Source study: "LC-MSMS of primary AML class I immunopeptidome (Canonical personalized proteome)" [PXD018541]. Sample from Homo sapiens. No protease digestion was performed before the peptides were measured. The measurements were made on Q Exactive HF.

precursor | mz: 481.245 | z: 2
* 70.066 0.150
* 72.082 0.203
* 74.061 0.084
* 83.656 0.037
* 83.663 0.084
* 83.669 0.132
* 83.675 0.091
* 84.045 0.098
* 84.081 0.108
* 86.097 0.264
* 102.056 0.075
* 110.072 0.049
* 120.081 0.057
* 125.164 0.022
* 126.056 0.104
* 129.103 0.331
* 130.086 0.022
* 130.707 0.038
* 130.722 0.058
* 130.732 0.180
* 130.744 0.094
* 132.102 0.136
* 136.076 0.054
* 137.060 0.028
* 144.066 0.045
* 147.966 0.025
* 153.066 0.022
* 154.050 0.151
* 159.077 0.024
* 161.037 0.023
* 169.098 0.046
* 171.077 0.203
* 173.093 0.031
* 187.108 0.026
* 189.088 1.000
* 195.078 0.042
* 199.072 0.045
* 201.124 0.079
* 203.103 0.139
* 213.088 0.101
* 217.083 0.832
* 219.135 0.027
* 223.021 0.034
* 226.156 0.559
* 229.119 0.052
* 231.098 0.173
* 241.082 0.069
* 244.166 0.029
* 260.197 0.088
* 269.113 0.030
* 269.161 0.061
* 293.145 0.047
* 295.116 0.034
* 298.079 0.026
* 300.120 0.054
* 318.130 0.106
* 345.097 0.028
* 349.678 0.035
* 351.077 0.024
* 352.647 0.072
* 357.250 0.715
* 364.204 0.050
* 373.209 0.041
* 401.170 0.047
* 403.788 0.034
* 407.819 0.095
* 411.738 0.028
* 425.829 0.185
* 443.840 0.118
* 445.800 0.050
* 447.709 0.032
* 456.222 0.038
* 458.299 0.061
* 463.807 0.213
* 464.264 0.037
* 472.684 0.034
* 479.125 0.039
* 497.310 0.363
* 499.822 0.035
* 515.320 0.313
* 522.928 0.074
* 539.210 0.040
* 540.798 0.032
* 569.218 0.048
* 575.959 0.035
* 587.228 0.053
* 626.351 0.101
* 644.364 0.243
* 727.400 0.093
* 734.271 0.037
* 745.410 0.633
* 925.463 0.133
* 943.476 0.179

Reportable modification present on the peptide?
No, there is none to report.

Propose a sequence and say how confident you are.
SETEGTPKL [very high, 99%]

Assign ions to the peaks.
132.102 -> y1; 260.197 -> y2; 357.250 -> y3; 458.299 -> y4; 515.320 -> y5; 644.364 -> y6; 745.410 -> y7; 373.209 -> y7 2+; 217.083 -> b2; 318.130 -> b3; 497.310 -> y5-H2O; 626.351 -> y6-H2O; 727.400 -> y7-H2O; 364.204 -> y7-H2O 2+; 199.072 -> b2-H2O; 300.120 -> b3-H2O; 587.228 -> b6-H2O; 189.088 -> a2; 159.077 -> int(GT); 203.103 -> int(ET-CO); 213.088 -> int(ET-H2O); 226.156 -> int(PK); 231.098 -> int(ET); 70.066 -> P immonium; 74.061 -> T immonium; 84.045 -> E-H2O immonium; 84.081 -> K-NH3 immonium; 86.097 -> L/I immonium; 102.056 -> E immonium

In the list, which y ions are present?
y1, y2, y3, y4, y5, y6 and y7.

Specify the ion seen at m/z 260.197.
Peak m/z 260.197 -> y2: the last 2 residues (KL), charge 1+.

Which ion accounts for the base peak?
Peak m/z 189.088 -> a2: the first 2 residues (SE), charge 1+, minus CO.

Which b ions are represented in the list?
b2 and b3.